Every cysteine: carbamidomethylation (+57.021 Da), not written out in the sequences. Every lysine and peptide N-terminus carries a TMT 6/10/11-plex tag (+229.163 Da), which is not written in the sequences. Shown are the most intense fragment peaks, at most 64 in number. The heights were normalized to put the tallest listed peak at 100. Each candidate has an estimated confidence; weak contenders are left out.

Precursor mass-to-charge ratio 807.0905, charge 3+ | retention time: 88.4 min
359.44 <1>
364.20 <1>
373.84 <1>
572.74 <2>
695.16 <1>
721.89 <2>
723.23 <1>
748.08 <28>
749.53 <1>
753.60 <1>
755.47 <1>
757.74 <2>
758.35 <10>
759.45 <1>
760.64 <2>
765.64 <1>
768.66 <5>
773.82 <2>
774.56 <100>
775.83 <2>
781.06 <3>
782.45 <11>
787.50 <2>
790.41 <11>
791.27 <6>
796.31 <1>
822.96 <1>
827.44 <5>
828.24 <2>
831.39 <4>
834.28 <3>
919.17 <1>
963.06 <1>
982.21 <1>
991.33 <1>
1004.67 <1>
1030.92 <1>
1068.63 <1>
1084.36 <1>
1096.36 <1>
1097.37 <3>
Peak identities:
748.08 → y12++
758.35 → b4+
759.45 → b4+ iso1
774.56 → parent-H3PO4+++
782.45 → y13-H3PO4++
827.44 → b5-H3PO4+
828.24 → b5-H3PO4+ iso1
831.39 → y13++
Call: REQDS[Phospho]PPMKPGALDAIR 90%
Modified residues: phosphorylation on S5
Chemical formula: C95[13C]8H174N27[15N]2O33PS
Monoisotopic mass: 2418.2496 Da
Precursor error: +0.0 ppm
Matched intensity: 70%
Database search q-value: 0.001
Order taken from the database: R1-D4, P6-R17

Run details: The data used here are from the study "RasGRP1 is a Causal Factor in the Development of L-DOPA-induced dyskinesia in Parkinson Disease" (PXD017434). The sample derives from Mus musculus. Proteins were subjected to digestion with trypsin. The instrument in this experiment was Orbitrap Fusion; ions were fragmented by CID. Fragment tolerance: 0.5 m/z.